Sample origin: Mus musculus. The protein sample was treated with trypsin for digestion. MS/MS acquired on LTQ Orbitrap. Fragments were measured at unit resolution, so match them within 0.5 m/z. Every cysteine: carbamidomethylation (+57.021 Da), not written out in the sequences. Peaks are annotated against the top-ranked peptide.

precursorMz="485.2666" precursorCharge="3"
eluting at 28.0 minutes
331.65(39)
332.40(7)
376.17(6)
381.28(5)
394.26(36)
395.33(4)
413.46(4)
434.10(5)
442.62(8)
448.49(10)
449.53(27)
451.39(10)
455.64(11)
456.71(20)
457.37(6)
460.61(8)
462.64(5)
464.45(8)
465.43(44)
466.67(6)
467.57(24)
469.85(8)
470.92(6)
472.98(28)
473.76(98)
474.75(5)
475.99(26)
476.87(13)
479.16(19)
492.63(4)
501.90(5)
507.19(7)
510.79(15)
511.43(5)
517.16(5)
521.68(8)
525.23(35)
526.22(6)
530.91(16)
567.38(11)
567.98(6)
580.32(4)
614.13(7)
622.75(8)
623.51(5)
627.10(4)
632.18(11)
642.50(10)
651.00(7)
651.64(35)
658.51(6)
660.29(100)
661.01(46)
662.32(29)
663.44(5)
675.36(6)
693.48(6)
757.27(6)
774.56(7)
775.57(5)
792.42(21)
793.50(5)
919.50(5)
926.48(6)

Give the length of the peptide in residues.
Its length is 14 residues.

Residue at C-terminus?
It is lysine (K).

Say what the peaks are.
y4 (394.26); y5 +M (525.23); y6 +H (662.32); y6 2+ (331.65); y7 2+ +V (381.28); y9 +GT (919.50); y9 2+ (460.61); y10 2+ +T (510.79); y11 2+ +I (567.38); y12 2+ +E (632.18); y13 2+ +G (660.29); b7 (693.48); b8 +V (792.42); b9 2+ +H (465.43); b10 2+ +M (530.91); b13 2+ +PSG (651.64); y4-H2O (376.17); y9-H2O 2+ (451.39); b13-H2O 2+ (642.50); b12 2+ or y12-H2O 2+ (622.75); y4 iso1 (395.33); y5 iso1 (526.22); y6 iso1 (663.44); b8 iso1 (793.50)

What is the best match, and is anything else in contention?
K[Label:13C(6)]GEITGTVHMPSGK[Label:13C(6)]
Match probability: 99%

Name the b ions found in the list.
b7, b8, b9, b10 and b13.

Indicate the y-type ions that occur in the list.
y4, y5, y6, y7, y9, y10, y11, y12 and y13.

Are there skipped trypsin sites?
No missed cleavages.